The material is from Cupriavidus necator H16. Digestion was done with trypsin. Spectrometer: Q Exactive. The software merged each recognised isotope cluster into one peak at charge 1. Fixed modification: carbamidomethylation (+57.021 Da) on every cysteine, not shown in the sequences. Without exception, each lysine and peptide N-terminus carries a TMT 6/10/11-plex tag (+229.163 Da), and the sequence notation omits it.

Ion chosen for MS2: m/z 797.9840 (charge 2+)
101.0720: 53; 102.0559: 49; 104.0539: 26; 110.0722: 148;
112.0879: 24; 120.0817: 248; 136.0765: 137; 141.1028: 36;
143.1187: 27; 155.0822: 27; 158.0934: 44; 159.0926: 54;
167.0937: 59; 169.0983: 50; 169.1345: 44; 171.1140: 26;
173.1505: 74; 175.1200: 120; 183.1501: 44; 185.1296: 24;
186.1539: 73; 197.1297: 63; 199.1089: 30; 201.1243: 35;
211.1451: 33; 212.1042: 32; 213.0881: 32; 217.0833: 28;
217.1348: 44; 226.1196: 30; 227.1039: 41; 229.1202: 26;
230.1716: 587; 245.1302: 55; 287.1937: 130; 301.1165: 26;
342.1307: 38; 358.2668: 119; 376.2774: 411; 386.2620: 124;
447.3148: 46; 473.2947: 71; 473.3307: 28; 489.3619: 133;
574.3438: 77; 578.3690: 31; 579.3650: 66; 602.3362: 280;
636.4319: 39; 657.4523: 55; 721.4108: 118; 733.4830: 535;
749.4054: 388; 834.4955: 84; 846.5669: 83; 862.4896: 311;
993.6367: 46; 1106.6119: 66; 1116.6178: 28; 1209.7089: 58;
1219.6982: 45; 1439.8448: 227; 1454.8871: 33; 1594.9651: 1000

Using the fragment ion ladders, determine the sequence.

At charge 2+, a precursor m/z of 797.9840 gives a neutral mass of 1593.953 Da.

Take water plus a proton (19.018) as the start and read the y series from the C-terminus:
y1 376.2774: +357.2596 = K(+229.16)
y2 489.3619: +113.0845 = L/I
y3 636.4319: +147.0700 = F
y4 733.4830: +97.0511 = P
y5 846.5669: +113.0839 = L/I
y6 993.6367: +147.0698 = F
y8 1209.7089: +216.0722 = possibly D + T, or E + S
Gap from the last y ion to MH+: 385.25 = possibly R, or G + V, after taking off the terminal +229.16

b series | from N-terminus | start H+ (1.007):
b1 287.1937: +286.1864 = G with the terminal +229.16
b2 386.2620: +99.0683 = V
b3 473.2947: +87.0327 = S
b4 602.3362: +129.0415 = E
b5 749.4054: +147.0692 = F
b6 862.4896: +113.0842 = L/I
b8 1106.6119: +244.1223 = possibly F + P, or L/I + M
b9 1219.6982: +113.0863 = L/I
Taking water and the last b ion from MH+ leaves 357.25 = K(+229.16)

With a calculated mass of 1593.954 Da, GVSEFLPFIK is the matched peptide. The ladders do not distinguish L from I.

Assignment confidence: 99%
Identified fragments: 376.2774 -> y1+; 489.3619 -> y2+; 636.4319 -> y3+; 733.4830 -> y4+; 846.5669 -> y5+; 993.6367 -> y6+; 1209.7089 -> y8+; 287.1937 -> b1+; 386.2620 -> b2+; 473.2947 -> b3+; 602.3362 -> b4+; 749.4054 -> b5+; 862.4896 -> b6+; 1106.6119 -> b8+; 1219.6982 -> b9+; 358.2668 -> a2+; 574.3438 -> a4+; 721.4108 -> a5+; 834.4955 -> a6+; 1594.9651 -> prec+; 183.1501 -> LP-CO internal; 211.1451 -> LP internal; 217.0833 -> SE internal; 217.1348 -> PF-CO internal; 245.1302 -> PF internal; 102.0559 -> immonium E; 120.0817 -> immonium F; 230.1716 -> whole tag